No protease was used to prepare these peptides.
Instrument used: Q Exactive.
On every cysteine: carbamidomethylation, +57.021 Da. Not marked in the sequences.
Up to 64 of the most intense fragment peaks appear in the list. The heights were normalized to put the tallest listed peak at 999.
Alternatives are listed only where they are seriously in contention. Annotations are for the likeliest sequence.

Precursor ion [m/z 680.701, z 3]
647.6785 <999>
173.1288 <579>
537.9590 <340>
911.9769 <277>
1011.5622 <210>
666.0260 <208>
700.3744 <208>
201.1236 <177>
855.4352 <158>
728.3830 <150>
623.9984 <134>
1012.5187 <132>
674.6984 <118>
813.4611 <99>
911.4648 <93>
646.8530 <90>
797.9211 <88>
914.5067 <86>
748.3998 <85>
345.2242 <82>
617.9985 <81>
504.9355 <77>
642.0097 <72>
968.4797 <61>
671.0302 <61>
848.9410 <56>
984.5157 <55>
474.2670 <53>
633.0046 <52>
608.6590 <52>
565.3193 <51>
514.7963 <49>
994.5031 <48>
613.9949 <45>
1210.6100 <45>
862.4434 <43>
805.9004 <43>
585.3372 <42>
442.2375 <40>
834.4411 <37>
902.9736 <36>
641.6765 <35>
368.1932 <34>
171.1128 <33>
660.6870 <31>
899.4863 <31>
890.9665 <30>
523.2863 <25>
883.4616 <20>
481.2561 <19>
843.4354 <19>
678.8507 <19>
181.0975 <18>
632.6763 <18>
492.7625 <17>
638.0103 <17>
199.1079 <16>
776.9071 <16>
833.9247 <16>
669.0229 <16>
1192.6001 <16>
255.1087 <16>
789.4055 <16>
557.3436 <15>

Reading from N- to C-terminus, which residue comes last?
Residue: valine (V).

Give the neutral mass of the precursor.
The expression (m/z − 1.00728) × 3 evaluates to 2039.081 Da.

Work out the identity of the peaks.
173.1288 [a(2)], 911.9769 [y(15)-NH3(2+)], 1011.5622 [y(9)-NH3], 700.3744 [y(6)-NH3], 201.1236 [b(2)], 855.4352 [y(14)-NH3(2+)], 728.3830 [y(12)(2+)], 1012.5187 [b(8)], 674.6984 [precursor-H2O(3+)], 813.4611 [y(7)-NH3], 911.4648 [b(7)], 646.8530 [y(11)(2+)], 797.9211 [y(13)-NH3(2+)], 914.5067 [y(8)-NH3], 748.3998 [b(6)], 345.2242 [y(3)], 984.5157 [a(8)], 474.2670 [y(4)], 565.3193 [y(10)(2+)], 514.7963 [y(9)(2+)], 994.5031 [b(8)-H2O], 613.9949 [y(15)(3+)], 1210.6100 [b(10)], 585.3372 [b(5)], 171.1128 [y(2)-H2O], 181.0975 [int. TP-H2O], 199.1079 [int. TP], 1192.6001 [b(10)-H2O], 557.3436 [a(5)]

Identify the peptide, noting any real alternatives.
SILDRYYTPTISRERAV (0.99)